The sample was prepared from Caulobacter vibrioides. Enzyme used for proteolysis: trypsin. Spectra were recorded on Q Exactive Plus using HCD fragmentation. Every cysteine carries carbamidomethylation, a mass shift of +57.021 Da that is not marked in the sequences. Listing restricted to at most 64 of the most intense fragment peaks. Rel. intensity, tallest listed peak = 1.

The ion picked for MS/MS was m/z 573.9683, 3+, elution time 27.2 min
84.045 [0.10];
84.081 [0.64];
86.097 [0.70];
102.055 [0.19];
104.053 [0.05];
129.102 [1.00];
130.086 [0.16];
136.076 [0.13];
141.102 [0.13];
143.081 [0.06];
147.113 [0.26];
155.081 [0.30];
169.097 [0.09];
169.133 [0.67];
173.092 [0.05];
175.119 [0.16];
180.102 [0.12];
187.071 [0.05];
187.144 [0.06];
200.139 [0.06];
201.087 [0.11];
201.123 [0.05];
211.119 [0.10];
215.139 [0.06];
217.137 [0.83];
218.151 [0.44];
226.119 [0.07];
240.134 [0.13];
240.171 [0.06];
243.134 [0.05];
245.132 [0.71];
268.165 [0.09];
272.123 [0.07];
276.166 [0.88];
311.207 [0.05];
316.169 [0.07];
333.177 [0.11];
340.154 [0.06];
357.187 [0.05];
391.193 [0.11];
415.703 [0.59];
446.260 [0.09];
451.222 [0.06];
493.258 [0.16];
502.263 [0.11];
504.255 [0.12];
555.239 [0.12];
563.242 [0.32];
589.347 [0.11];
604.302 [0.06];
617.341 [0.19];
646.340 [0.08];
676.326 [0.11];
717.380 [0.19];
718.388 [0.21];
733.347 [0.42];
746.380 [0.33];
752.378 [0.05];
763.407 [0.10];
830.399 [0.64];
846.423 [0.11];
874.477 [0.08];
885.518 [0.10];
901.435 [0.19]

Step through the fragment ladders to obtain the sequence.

Since the precursor at m/z 573.9683 has charge 3+, its neutral mass is 1718.883 Da.

The y series goes from the C-terminus, and its starting value is water plus a proton (19.018):
y1 147.113: +128.095 = K
y2 218.151: +71.038 = A
y3 333.177: +115.026 = D
y4 446.260: +113.083 = L/I
y6 646.340: +200.080 = maybe A + E; order not shown
y7 717.380: +71.040 = A
y8 846.423: +129.043 = E
What is left from the last y ion to MH+: 873.47 = unidentified residues

The b series goes from the N-terminus, and its starting value is a proton (1.007):
b? 357.187: +356.180 = unidentified residues
b? 504.255: +147.068 = F
b? 617.341: +113.086 = L/I
b? 746.380: +129.039 = E
b? 874.477: +128.097 = K

From these steps alone: <356.180>FLEKEA<200.080>LDAK. Leu and Ile weigh the same, so both are written L.

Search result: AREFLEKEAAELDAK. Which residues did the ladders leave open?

356.180 Da is ARE, whose residues add up to 356.181.
200.080 Da is AE, whose residues add up to 200.080.
Calculated mass 1718.884 Da; observed 1718.883 Da.

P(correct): 99%
What each peak is:
  84.045 immonium E-H2O
  84.081 immonium K-NH3
  86.097 immonium L/I
  102.055 immonium E
  129.102 y1-H2O
  130.086 y1-NH3
  147.113 y1
  200.139 y2-H2O
  201.123 y2-NH3
  211.119 b2-NH3
  218.151 y2
  272.123 internal EAA
  333.177 y3
  357.187 b3
  446.260 y4
  493.258 b8-H2O++
  502.263 b8++
  504.255 b4
  589.347 a5
  617.341 b5
  646.340 y6
  717.380 y7
  718.388 a6
  746.380 b6
  846.423 y8
  874.477 b7
Probably co-isolated: LMAPGIGDDTR [z=2] - y1 175.119, b2 245.132, y2 276.166, b3 316.169, y3 391.193, y5 563.242, y6 676.326, y7 733.347, y8 830.399, y9 901.435